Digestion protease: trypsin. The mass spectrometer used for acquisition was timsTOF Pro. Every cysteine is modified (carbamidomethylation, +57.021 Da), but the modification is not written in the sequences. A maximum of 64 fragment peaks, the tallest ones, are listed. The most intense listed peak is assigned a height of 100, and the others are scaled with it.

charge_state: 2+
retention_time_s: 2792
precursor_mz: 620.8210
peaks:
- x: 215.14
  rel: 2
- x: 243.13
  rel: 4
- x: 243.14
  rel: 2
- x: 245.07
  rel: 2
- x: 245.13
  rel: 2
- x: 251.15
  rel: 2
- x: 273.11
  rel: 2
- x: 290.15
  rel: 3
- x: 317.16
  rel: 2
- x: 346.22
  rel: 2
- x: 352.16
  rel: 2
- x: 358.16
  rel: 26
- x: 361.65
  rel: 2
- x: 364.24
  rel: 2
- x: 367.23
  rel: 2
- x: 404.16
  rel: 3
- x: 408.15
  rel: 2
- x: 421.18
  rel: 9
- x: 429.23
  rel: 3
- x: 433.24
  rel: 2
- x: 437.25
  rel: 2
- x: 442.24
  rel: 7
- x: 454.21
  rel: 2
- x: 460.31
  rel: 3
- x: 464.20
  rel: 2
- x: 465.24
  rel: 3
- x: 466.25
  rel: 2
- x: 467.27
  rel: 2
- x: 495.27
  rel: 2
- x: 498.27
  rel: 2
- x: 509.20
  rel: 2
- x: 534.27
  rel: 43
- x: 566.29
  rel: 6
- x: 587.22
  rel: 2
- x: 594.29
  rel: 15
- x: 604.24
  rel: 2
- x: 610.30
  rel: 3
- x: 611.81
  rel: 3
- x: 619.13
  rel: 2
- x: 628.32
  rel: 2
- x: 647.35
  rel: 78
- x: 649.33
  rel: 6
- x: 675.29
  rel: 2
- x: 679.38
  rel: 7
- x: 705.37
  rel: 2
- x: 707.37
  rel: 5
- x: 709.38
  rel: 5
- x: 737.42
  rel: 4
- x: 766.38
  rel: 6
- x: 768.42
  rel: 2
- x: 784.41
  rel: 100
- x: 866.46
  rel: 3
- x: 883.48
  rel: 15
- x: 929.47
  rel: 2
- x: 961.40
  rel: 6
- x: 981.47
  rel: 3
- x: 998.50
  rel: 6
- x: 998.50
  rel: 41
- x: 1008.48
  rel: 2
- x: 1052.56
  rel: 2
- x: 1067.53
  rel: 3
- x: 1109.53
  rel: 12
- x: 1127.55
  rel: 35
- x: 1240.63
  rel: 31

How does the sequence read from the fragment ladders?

For the precursor at m/z 620.8210 in charge state 2+, the neutral mass is 1239.627 Da.

In the y series, reading runs from the C-terminus and begins at water plus a proton (19.018):
y2 290.15: +271.13 = tentatively D + R, order unknown
y3 421.18: +131.03 = M
y4 534.27: +113.09 = L/I
y5 647.35: +113.08 = L/I
y6 784.41: +137.06 = H
y7 883.48: +99.07 = V
y8 998.50: +115.02 = D
y9 1127.55: +129.05 = E
The gap from the last y ion to the whole peptide (MH+) is 113.08, which corresponds to L/I

b ladder (N-terminus first), start = proton (1.007):
b2 243.14: +242.13 = tentatively E + L/I, or K + N, order unknown
b3 358.16: +115.02 = D
b5 594.29: +236.13 = tentatively H + V, order unknown
b6 707.37: +113.08 = L/I

These steps get as far as LEDVHLLM<gap 271.13>, leaving the gaps open. Read L as L or I.

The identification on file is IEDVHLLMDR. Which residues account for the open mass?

DR weighs 271.128, for the gap of 271.13.
Whole peptide: calculated 1239.628 Da, measured 1239.627.

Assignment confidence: 99%
Peak labels:
290.15 → y2 +DR
421.18 → y3 +M
534.27 → y4 +L
647.35 → y5 +L
784.41 → y6 +H
883.48 → y7 +V
442.24 → y7^2
998.50 → y8 +D
1127.55 → y9 +E
243.14 → b2 +IE
358.16 → b3 +D
594.29 → b5 +VH
707.37 → b6 +L
404.16 → y3-NH3
433.24 → y7-H2O^2
981.47 → y8-NH3
1109.53 → y9-H2O
215.14 → a2
566.29 → a5
679.38 → a6
611.81 → precursor-H2O^2
1240.63 → precursor
245.07 → int ED
251.15 → int HL
352.16 → int DVH
465.24 → int DVHL
495.27 → int HLLM